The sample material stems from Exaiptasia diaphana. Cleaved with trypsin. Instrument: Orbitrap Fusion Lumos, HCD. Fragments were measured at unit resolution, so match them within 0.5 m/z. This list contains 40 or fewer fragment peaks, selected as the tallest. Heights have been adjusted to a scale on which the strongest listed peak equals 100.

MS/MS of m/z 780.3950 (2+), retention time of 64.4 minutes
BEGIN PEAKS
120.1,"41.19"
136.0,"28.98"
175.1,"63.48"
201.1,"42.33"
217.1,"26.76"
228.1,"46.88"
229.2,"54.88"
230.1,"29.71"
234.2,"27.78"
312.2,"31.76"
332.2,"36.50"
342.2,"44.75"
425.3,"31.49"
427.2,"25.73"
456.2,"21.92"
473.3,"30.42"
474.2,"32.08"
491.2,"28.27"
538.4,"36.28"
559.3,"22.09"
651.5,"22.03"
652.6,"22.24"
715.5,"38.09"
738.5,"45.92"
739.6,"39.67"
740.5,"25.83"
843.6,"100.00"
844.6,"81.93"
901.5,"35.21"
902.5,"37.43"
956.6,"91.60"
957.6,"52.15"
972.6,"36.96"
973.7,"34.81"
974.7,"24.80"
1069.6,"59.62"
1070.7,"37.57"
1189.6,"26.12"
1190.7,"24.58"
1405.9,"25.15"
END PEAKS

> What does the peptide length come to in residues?
13 residues long.

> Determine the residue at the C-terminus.
Residue: arginine (R).

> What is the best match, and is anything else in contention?
DNNM[Oxidation]LIQELNALR (confidence 0.99)

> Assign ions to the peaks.
843.6 -> y7+, 956.6 -> y8+, 175.1 -> y1+, 1069.6 -> y9+, 957.6 -> y8+ iso1, 342.2 -> y3-NH3+, 715.5 -> y6+, 1070.7 -> y9+ iso1, 474.2 -> b4-NH3+, 473.3 -> y4+, 230.1 -> b2+, 491.2 -> b4+, 456.2 -> y4-NH3+

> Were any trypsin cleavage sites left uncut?
Zero missed sites.

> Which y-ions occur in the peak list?
y1, y4, y6, y7, y8 and y9.